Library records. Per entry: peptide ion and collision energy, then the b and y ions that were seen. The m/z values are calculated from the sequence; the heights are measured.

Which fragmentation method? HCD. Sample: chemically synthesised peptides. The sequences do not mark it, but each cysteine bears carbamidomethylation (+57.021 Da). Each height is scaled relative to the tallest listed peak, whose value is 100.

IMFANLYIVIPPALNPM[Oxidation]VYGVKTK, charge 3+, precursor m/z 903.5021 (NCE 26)
147.11,5.6 y1
245.13,29.7 b2
248.16,1.8 y2
392.20,7.9 b3
463.24,2.0 b4
471.26,1.9 y8++
519.79,6.2 y9++
576.81,2.9 y10++
577.28,7.3 b5
690.36,9.1 b6
717.39,2.8 y13++
765.92,100.0 y14++
822.46,16.7 y15++
853.43,7.8 b7
872.00,9.0 y16++
928.54,7.8 y17++
966.51,8.3 b8
1010.07,9.4 y18++
1038.57,5.7 y9
1065.58,5.7 b9
1152.61,4.6 y10
1433.78,3.9 y13
1530.83,18.9 y14

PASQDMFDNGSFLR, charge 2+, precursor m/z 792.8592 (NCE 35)
169.10,79.1 b2
175.12,100.0 y1
256.13,19.4 b3
288.20,24.9 y2
499.21,17.4 b5
579.32,13.2 y5
693.37,52.3 y6
808.39,43.6 y7
955.46,40.7 y8
1086.50,36.2 y9
1201.53,34.4 y10
1416.62,22.4 y12
1487.66,17.0 y13

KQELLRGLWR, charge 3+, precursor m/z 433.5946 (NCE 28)
175.12,5.2 y1
237.64,0.2 y3++
257.16,1.1 b2
344.21,1.1 y5++
361.20,2.3 y2
384.74,1.1 b6++
386.20,0.8 b3
400.75,2.6 y6++
413.25,0.6 b7++
457.29,10.1 y7++
469.79,0.8 b8++
474.28,1.8 y3
499.29,1.0 b4
521.81,41.4 y8++
531.30,3.7 y4
562.83,0.9 b9++
585.84,100.0 y9++
612.37,0.3 b5

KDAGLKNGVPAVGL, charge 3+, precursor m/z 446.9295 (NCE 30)
132.10,55.6 y1
189.12,100.0 y2
243.14,1.0 b5++
244.13,5.8 b2
288.19,6.1 y3
307.19,0.3 b6++
315.17,2.3 b3
359.23,0.4 y4
364.21,0.3 b7++
372.19,1.6 b4
392.72,0.6 b8++
442.25,11.2 b9++
456.28,6.8 y5
484.30,0.7 y10++
485.27,12.3 b5
490.78,5.5 b10++
512.81,17.4 y11++
526.30,58.5 b11++
575.83,12.7 b12++
604.34,8.9 b13++
613.37,3.1 b6
727.41,1.3 b7
784.43,1.3 b8
883.50,12.5 b9
1051.59,3.8 b11

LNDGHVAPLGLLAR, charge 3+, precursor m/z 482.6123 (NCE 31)
175.12,13.0 y1
180.12,1.3 y3++
228.13,4.9 b2
236.67,1.8 y4++
246.16,11.7 y2
269.12,2.5 b5++
318.66,6.6 b6++
343.16,0.7 b3
354.18,8.4 b7++
359.24,32.7 y3
370.24,16.9 y7++
402.70,8.3 b8++
405.76,1.0 y8++
459.25,0.7 b9++
472.32,12.6 y4
487.76,1.0 b10++
523.83,5.3 y10++
529.35,100.0 y5
537.24,16.2 b5
552.34,3.4 y11++
609.85,6.3 y12++
636.31,10.8 b6
642.43,23.8 y6
666.87,17.6 y13++
707.35,39.7 b7
739.48,52.1 y7
804.40,2.5 b8
810.52,32.0 y8
909.59,16.6 y9
917.48,1.7 b9
974.51,7.3 b10
1046.65,0.7 y10
1087.59,1.3 b11

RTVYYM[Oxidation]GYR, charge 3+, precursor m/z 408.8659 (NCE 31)
175.12,28.9 y1
258.16,8.5 b2
338.18,5.4 y2
357.22,56.2 b3
395.20,76.3 y3
520.29,100.0 b4
542.24,26.1 y4
683.35,36.9 b5
705.30,8.8 y5

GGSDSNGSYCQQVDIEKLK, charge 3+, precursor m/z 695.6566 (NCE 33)
115.05,23.3 b2
147.11,30.5 y1
202.08,34.4 b3
260.20,28.5 y2
317.11,18.5 b4
373.23,3.7 y6++
388.29,32.3 y3
404.14,18.4 b5
517.33,38.8 y4
630.42,35.6 y5
630.83,38.3 y10++
712.37,28.9 y11++
745.45,100.0 y6
755.88,22.9 y12++
784.39,65.1 y13++
841.41,31.6 y14++
844.51,69.2 y7
884.93,38.0 y15++
942.44,17.0 y16++
972.57,35.3 y8
985.96,3.4 y17++
1100.63,25.3 y9
1260.66,27.3 y10
1423.72,3.4 y11

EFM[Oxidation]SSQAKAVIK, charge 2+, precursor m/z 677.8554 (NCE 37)
147.11,100.0 y1
260.20,70.1 y2
277.12,29.3 b2
359.27,15.3 y3
422.77,7.6 y8++
424.15,22.7 b3
430.30,36.9 y4
466.28,9.8 y9++
511.19,4.6 b4
539.80,14.0 y10++
558.40,23.7 y5
613.33,13.1 y11++
629.43,29.8 y6
757.49,14.5 y7
797.31,4.4 b7
844.53,33.4 y8
931.56,60.0 y9
996.45,10.6 b9
1095.51,8.6 b10

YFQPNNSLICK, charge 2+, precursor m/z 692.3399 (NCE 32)
147.11,4.3 y1
307.14,22.5 y2
311.14,20.9 b2
420.23,10.5 y3
439.20,10.0 b3
473.24,7.3 y8++
533.31,5.8 y4
620.34,6.4 y5
734.39,5.1 y6
848.43,6.0 y7
945.48,100.0 y8
1073.54,4.3 y9
1220.61,1.5 y10

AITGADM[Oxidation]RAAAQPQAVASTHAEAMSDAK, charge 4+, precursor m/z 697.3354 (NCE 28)
147.11,24.3 y1
185.13,64.1 b2
218.15,60.1 y2
286.18,14.1 b3
311.65,2.2 y6++
333.18,4.2 y3
343.20,6.0 b4
414.23,3.6 b5
420.21,11.7 y4
480.22,15.4 y9++
523.26,5.4 b11++
529.26,7.7 b6
530.74,7.0 y10++
538.59,37.6 y16+++
551.25,4.5 y5
574.26,10.8 y11++
609.77,22.6 y12++
622.29,15.9 y6
652.31,4.3 y20+++
659.31,18.7 y13++
694.83,35.4 y14++
751.33,19.8 y7
753.36,14.6 y22+++
758.86,12.7 y15++
791.70,6.7 y23+++
807.38,100.0 y16++
815.38,12.7 y24+++
822.37,32.0 y8
832.40,6.5 b8
834.39,26.4 y25+++
857.06,4.9 b26+++
868.07,54.5 y26+++
871.41,6.4 y17++
880.74,4.3 b27+++
903.44,5.1 b9
959.43,24.3 y9
974.47,5.9 b10
1045.51,15.1 b11
1060.47,10.8 y10
1147.50,25.0 y11
1173.57,16.2 b12
1218.54,31.7 y12
1317.61,8.9 y13
1388.65,9.9 y14
1516.71,4.7 y15

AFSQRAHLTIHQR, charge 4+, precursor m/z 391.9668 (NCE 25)
175.12,2.5 y1
219.11,5.2 b2
220.62,4.0 y3++
277.16,1.2 y4++
302.18,0.2 y7+++
303.18,4.8 y2
306.14,0.3 b3
327.69,2.8 y5++
338.18,0.2 b9+++
377.89,0.7 y9+++
384.23,6.7 y6++
399.70,0.8 b7++
420.57,4.1 y10+++
440.24,12.5 y3
449.58,100.0 y11+++
452.76,1.6 y7++
456.25,0.6 b8++
488.28,1.0 y8++
498.61,40.3 y12+++
506.77,1.3 b9++
553.32,9.3 y4
563.31,0.5 b10++
566.33,0.9 y9++
590.30,0.6 b5
630.36,1.9 y10++
654.37,16.2 y5
661.34,0.2 b6
673.87,3.8 y11++
767.45,3.7 y6
904.51,0.2 y7